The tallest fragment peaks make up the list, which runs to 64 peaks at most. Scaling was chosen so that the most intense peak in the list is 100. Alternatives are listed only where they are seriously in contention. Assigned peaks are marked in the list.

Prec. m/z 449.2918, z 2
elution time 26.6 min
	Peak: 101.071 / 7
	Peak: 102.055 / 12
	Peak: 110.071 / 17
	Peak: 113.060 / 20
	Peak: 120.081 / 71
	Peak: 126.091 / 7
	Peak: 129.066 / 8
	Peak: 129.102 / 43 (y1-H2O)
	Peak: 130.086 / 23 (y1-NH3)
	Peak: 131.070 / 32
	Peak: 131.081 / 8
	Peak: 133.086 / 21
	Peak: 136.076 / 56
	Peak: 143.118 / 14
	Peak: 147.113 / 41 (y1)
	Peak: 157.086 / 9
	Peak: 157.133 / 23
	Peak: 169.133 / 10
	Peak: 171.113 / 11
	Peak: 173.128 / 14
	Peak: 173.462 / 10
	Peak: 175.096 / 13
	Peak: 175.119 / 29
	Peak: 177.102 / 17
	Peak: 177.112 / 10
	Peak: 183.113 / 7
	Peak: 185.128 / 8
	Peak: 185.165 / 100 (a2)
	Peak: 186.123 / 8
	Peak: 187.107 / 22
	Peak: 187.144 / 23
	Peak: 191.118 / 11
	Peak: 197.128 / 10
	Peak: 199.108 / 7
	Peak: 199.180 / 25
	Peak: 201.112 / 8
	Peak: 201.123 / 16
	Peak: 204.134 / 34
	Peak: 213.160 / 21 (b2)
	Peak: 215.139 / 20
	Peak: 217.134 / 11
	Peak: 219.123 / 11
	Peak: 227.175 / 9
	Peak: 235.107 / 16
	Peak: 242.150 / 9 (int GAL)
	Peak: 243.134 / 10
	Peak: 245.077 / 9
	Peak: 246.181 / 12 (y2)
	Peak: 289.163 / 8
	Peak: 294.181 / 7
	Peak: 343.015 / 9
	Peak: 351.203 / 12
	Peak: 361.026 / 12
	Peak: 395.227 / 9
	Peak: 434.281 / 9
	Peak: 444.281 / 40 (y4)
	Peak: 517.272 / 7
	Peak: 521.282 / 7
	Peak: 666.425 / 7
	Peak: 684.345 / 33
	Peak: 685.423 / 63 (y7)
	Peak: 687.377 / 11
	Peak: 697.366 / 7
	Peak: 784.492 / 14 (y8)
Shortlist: {"IVGALPTVK": "98%"}
Theoretical neutral mass: 896.5695 Da
Mass error: -0.5 ppm
Cleavages seen: 5 of 8
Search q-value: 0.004
Stretches of unproven order: G3-L5, P6-T7

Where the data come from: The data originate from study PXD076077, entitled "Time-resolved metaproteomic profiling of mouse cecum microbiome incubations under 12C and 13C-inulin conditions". Digest: trypsin. Setup: Orbitrap Fusion, HCD.